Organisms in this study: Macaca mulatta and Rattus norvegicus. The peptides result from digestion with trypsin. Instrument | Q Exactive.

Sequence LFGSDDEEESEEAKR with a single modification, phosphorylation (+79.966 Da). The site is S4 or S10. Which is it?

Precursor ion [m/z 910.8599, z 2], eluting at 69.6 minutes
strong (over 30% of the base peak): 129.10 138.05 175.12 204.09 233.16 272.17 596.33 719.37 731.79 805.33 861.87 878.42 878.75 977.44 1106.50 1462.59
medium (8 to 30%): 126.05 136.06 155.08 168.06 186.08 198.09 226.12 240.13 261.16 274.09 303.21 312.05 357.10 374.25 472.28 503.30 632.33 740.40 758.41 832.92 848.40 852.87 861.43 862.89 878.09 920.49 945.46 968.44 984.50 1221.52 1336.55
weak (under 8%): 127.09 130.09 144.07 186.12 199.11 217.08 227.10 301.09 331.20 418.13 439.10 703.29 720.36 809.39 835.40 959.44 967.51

y6 at 719.37, y8 at 977.44 and y9 at 1106.50 can be explained by S4 but not by S10. It is on S4, making the peptide LFGS(ph)DDEEESEEAKR.

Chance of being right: 0.99
Labelled peaks: prec-H3PO4^2 at 861.87, y13-H3PO4 at 1462.59, y13-H3PO4^2 at 731.79, y1 at 175.12, a2 at 233.16, y14-H3PO4^2 at 805.33, y6 at 719.37, y9 at 1106.50, y8 at 977.44, b2 at 261.16, y7 at 848.40, y10 at 1221.52, y3 at 374.25, y11 at 1336.55, y5 at 632.33, y4 at 503.30, y2 at 303.21, y8-H2O at 959.44, ES internal at 217.08, y12-H3PO4^2 at 703.29